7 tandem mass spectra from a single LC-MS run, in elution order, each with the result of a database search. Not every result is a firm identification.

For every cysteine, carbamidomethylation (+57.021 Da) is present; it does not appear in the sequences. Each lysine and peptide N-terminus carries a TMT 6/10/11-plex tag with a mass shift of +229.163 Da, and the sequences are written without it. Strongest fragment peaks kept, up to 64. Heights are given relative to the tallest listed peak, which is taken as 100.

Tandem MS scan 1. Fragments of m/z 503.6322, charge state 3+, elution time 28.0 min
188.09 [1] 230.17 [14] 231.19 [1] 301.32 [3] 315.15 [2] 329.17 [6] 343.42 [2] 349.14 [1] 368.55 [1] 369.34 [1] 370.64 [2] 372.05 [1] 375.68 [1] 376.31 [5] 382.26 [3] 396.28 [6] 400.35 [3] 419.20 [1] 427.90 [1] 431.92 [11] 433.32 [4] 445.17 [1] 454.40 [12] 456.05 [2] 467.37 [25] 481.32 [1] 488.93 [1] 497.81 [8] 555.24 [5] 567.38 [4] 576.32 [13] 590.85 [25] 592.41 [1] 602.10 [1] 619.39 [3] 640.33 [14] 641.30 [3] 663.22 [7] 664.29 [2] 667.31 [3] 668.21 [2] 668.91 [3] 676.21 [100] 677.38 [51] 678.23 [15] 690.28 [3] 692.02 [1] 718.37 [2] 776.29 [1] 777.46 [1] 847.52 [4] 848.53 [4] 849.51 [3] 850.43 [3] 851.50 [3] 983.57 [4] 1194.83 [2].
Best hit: VAVVGNVDAGK + a sodium ion in place of a proton (+21.982 Da) (site open) (40%)
Labelled peaks:
301.32  a1
329.17  b1
376.31  y1
382.26  b2-18
400.35  b2
433.32  y2
555.24  y9^2
567.38  b10^2
590.85  y10^2
851.50  b7-17

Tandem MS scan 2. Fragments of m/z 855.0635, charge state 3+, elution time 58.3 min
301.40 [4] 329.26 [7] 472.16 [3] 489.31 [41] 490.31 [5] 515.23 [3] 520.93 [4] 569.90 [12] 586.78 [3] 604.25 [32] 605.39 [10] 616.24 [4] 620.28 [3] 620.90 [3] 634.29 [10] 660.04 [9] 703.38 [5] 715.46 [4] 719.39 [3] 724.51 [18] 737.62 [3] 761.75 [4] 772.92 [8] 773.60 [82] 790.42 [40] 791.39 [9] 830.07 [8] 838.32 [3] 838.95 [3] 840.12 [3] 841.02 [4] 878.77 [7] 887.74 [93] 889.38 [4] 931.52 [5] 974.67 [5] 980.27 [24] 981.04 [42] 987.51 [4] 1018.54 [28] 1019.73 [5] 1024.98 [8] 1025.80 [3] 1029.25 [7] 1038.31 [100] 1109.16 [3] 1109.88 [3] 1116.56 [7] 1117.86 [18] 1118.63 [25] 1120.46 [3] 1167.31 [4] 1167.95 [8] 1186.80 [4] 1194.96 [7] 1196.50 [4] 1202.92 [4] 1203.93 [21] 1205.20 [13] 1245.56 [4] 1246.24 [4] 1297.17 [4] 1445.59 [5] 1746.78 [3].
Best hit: unassigned

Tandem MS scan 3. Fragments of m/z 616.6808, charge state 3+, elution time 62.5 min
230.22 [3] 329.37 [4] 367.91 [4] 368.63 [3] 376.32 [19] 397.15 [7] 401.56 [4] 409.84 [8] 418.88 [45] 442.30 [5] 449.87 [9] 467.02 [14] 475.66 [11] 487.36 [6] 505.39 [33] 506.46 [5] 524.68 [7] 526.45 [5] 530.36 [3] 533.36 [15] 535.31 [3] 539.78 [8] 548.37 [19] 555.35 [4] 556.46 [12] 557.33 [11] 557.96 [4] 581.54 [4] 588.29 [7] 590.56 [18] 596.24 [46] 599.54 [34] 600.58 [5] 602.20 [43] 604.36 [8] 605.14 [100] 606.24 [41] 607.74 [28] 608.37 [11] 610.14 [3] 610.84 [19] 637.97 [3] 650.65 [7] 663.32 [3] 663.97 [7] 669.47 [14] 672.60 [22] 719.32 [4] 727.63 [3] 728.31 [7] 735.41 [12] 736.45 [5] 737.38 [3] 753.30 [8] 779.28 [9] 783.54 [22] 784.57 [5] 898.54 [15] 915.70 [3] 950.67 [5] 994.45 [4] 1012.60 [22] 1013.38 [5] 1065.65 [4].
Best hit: unassigned

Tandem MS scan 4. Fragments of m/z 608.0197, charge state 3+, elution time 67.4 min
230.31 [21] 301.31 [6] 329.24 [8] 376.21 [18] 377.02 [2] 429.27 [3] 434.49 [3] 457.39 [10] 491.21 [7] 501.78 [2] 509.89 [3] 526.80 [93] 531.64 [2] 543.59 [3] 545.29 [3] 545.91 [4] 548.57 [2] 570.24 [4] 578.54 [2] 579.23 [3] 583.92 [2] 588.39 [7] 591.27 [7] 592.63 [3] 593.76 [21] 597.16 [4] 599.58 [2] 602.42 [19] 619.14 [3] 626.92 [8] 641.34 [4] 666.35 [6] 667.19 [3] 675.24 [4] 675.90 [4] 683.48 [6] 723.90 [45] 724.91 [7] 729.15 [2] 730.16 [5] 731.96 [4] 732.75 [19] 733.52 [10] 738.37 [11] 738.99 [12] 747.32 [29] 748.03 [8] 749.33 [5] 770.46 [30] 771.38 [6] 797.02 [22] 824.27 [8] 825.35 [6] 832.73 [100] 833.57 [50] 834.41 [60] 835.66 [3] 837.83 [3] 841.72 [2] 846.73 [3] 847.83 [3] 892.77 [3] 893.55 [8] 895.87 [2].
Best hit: no confident match

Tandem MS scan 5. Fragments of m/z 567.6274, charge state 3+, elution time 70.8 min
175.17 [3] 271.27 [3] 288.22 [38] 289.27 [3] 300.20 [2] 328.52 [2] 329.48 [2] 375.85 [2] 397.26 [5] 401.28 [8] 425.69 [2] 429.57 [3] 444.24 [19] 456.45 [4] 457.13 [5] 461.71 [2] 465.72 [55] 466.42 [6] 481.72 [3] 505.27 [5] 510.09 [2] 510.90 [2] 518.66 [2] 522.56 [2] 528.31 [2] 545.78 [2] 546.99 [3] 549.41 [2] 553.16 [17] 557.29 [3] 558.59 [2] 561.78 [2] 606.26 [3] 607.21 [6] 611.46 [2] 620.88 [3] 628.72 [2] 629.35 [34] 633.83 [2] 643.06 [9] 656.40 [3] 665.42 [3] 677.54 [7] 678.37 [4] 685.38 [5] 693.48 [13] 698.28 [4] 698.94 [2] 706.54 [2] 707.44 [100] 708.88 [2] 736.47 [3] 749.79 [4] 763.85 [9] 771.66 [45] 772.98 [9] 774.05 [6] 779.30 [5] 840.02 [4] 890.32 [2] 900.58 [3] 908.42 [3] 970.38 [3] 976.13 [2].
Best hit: VDLVDENFTELR with a sodium ion in place of a proton (+21.982 Da); the site is not settled (90%)
Labelled peaks:
175.17  y1
288.22  y2
444.24  b2
465.72  y7^2
557.29  b3
629.35  y10^2
643.06  b9^2
656.40  b4
665.42  y5
707.44  b10^2
763.85  b11^2
771.66  b5
779.30  y6

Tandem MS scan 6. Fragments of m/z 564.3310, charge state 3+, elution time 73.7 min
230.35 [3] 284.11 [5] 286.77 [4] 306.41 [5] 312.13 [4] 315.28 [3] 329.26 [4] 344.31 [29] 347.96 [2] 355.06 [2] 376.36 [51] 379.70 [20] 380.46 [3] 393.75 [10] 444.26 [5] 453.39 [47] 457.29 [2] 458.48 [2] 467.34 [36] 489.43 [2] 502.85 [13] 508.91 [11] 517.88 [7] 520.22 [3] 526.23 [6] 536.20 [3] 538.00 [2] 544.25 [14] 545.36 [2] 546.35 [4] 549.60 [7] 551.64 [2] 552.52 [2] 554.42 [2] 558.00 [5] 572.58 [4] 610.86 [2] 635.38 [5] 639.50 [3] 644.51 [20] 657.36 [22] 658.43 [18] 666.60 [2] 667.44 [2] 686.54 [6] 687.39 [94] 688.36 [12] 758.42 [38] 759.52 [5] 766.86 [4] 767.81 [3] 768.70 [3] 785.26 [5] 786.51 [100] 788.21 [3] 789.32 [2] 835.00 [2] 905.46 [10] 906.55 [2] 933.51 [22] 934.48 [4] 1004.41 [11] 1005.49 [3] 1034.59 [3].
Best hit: LNSIEFADT(-18.01)IK (85%)
Formula: C72[13C]8H129N15[15N]2O22
Calculated monoisotopic mass: 1689.9707 Da
Matched intensity: 78%
Cleavages seen: 8 of 10
Labelled peaks:
315.28  a1
344.31  y4^2
376.36  y1
379.70  y5^2
393.75  b5^2
453.39  y6^2
457.29  b2
467.34  b6^2
489.43  y2
502.85  b7^2
508.91  y7-18^2
517.88  y7^2
544.25  b3
545.36  b3 isotope
657.36  b4
687.39  y4
688.36  y4 isotope
758.42  y5
759.52  y5 isotope
786.51  b5
905.46  y6
906.55  y6 isotope
933.51  b6
934.48  b6 isotope
1004.41  b7
1005.49  b7 isotope
1034.59  y7

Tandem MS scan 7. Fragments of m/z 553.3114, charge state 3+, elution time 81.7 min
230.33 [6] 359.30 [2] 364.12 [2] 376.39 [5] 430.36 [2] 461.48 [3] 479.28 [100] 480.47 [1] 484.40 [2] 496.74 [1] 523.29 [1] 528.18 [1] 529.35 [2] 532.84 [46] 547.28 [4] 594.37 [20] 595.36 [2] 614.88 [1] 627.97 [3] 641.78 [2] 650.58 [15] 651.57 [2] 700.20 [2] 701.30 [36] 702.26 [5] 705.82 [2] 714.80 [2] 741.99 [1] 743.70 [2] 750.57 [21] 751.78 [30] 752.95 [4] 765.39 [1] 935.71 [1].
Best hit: EAVGDLLDAFK with a sodium ion in place of a proton (+21.982 Da) (unlocalised) (90%)
Labelled peaks:
376.39  y1
479.28  y6^2
532.84  b8^2
594.37  y3
595.36  y3 isotope
650.58  y10^2
701.30  b5
702.26  b5 isotope

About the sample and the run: Species in the dataset: Homo sapiens and Mus musculus. Experimental condition: material: sorted blood reticulocytes; method: TMT multiplexed, SPS-MS3 with FAIMS; fraction: BPRP fraction 09. Protease: trypsin. Dissociation method: CID. Fragment masses are of low resolution, good to about 0.5 m/z.